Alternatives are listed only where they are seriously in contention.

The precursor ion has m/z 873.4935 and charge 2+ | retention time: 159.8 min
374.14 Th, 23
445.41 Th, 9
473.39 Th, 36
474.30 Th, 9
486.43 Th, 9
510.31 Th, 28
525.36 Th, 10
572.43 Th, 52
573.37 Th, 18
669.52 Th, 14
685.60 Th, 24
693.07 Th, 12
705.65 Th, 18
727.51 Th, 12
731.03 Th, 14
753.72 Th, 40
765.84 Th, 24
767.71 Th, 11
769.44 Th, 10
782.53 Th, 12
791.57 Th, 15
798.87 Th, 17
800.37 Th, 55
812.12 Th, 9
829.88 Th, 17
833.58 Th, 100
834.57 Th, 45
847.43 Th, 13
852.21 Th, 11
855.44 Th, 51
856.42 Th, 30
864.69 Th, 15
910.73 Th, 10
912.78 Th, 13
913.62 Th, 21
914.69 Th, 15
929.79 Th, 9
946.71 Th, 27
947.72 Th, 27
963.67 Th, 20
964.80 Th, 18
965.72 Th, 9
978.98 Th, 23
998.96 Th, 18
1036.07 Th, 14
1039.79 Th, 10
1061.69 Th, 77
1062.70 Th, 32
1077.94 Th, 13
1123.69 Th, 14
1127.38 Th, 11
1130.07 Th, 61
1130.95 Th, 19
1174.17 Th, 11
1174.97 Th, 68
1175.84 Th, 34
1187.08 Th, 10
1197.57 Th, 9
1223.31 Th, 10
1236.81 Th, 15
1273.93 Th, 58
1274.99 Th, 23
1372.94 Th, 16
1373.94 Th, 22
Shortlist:
1. (+26.02)-EAFVVLDIPLLFESK	90%
PTMs: an acetaldehyde adduct on the N-terminus; Monoisotopic mass: 1744.9651 Da; Precursor mass error: +4.2 ppm; Backbone bonds with an ion: 8 of 14; Measured neutral mass: 1744.972 Da; Order taken from the database: E1-F3, P9-L10, F12-K15
Explained peaks:
374.14 Th, 23 <b3>
445.41 Th, 9 <a4>
473.39 Th, 36 <b4>
474.30 Th, 9 <b4 13C>
486.43 Th, 9 <?>
510.31 Th, 28 <y4>
525.36 Th, 10 <?>
572.43 Th, 52 <b5>
573.37 Th, 18 <b5 13C>
669.52 Th, 14 <?>
685.60 Th, 24 <b6>
693.07 Th, 12 <?>
705.65 Th, 18 <?>
727.51 Th, 12 <?>
731.03 Th, 14 <?>
753.72 Th, 40 <?>
765.84 Th, 24 <?>
767.71 Th, 11 <?>
769.44 Th, 10 <?>
782.53 Th, 12 <b7-18>
791.57 Th, 15 <?>
798.87 Th, 17 <?>
800.37 Th, 55 <b7>
812.12 Th, 9 <?>
829.88 Th, 17 <?>
833.58 Th, 100 <y7>
834.57 Th, 45 <y7 13C>
847.43 Th, 13 <?>
852.21 Th, 11 <?>
855.44 Th, 51 <?>
856.42 Th, 30 <?>
864.69 Th, 15 <precursor-18(2+)>
910.73 Th, 10 <?>
912.78 Th, 13 <?>
913.62 Th, 21 <b8>
914.69 Th, 15 <b8 13C>
929.79 Th, 9 <?>
946.71 Th, 27 <y8>
947.72 Th, 27 <?>
963.67 Th, 20 <?>
964.80 Th, 18 <?>
965.72 Th, 9 <?>
978.98 Th, 23 <?>
998.96 Th, 18 <?>
1036.07 Th, 14 <?>
1039.79 Th, 10 <?>
1061.69 Th, 77 <y9>
1062.70 Th, 32 <y9 13C>
1077.94 Th, 13 <?>
1123.69 Th, 14 <b10>
1127.38 Th, 11 <?>
1130.07 Th, 61 <?>
1130.95 Th, 19 <?>
1174.17 Th, 11 <?>
1174.97 Th, 68 <y10>
1175.84 Th, 34 <y10 13C>
1187.08 Th, 10 <?>
1197.57 Th, 9 <?>
1223.31 Th, 10 <?>
1236.81 Th, 15 <b11>
1273.93 Th, 58 <y11>
1274.99 Th, 23 <y11 13C>
1372.94 Th, 16 <y12>
1373.94 Th, 22 <?>

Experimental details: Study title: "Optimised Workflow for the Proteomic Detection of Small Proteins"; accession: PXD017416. Sample organism: Bacillus subtilis subsp. subtilis str. 168. Conditions of this sample: strain: 168 trp+; material: cells; extract: trypsin digest; method: LTQ Orbitrap Elite, CID. Peptides were generated by digestion with trypsin. Ion dissociation was performed by CID. The fragment scans are low resolution (about ±0.5 m/z).